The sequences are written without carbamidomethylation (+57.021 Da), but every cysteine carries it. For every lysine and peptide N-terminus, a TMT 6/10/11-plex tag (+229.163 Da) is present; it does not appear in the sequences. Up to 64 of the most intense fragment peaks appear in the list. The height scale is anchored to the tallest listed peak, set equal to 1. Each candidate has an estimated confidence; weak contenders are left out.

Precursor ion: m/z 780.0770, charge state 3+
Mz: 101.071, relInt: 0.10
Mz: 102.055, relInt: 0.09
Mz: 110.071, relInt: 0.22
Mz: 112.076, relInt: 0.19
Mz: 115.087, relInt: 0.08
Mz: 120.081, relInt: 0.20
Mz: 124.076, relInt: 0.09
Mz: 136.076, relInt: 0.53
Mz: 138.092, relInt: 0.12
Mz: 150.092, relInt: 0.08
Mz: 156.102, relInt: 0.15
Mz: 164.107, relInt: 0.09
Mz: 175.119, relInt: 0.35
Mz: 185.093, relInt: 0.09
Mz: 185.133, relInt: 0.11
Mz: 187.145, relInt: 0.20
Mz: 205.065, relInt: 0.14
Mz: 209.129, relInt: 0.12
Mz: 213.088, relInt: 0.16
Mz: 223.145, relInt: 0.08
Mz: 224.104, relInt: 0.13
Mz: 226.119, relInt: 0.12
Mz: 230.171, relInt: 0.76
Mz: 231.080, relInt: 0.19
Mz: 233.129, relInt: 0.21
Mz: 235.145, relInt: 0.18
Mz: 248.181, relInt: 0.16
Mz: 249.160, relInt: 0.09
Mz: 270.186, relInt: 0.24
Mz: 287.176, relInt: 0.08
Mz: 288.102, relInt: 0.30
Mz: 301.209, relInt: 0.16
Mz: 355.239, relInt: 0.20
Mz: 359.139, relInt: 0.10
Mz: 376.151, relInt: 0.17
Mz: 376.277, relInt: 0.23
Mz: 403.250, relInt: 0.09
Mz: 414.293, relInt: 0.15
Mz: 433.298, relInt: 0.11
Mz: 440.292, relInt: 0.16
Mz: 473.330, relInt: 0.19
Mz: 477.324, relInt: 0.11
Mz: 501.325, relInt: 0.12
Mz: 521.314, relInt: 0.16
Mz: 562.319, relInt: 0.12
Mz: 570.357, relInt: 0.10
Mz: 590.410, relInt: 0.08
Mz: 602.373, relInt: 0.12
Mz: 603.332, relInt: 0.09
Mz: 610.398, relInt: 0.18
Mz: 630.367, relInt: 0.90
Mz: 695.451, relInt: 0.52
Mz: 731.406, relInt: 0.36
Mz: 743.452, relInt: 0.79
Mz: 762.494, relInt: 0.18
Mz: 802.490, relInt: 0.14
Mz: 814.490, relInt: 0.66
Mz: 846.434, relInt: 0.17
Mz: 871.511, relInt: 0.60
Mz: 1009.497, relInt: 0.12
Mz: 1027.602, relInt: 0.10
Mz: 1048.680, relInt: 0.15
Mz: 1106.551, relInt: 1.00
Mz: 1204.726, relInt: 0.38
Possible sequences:
- ALSEIAGM(+15.99)TLPYDTLDQVR, 98%
Modified residues: oxidation on M8; Formula: C99[13C]4H169N24[15N]O34S; Matched intensity: 52%; Backbone bonds with an ion: 12 of 18; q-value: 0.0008; Source protein: NADH-ubiquinone oxidoreductase 75 kDa subunit, mitochondrial (NDUFS1, P28331); Neutral mass: 2337.209 Da
Peak annotations: 1106.55 is y9; 630.37 is b4; 743.45 is b5; 230.17 is tag ion; 814.49 is b6; 871.51 is b7; 136.08 is imm(Y); 731.41 is y6; 175.12 is y1; 473.33 is a3; 376.15 is int. PYD; 846.43 is y7; 301.21 is b1; 414.29 is b2; 205.07 is int. GM(+15.99); 1009.50 is y8; 602.37 is a4; 501.33 is b3; 101.07 is imm(Q); 102.06 is imm(E)

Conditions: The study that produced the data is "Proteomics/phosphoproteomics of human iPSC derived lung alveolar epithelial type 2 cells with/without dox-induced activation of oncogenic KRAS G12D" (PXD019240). organism=Homo sapiens. Conditions of this sample: strain: iPSC line with NKX2-1 GFP and SFTPC tdTomato reporters; material: iPSC-derived alveolar epithelial type 2 cells; genotype: doxycycline-inducible KRAS G12D in AAVS1; extract: whole proteome; tmt mix: doxycycline vs vehicle. Proteins were cut into peptides with trypsin. Mass spectrometer: Q Exactive HF-X. Where isotope peaks gave a fragment's charge, it was converted to its singly charged m/z.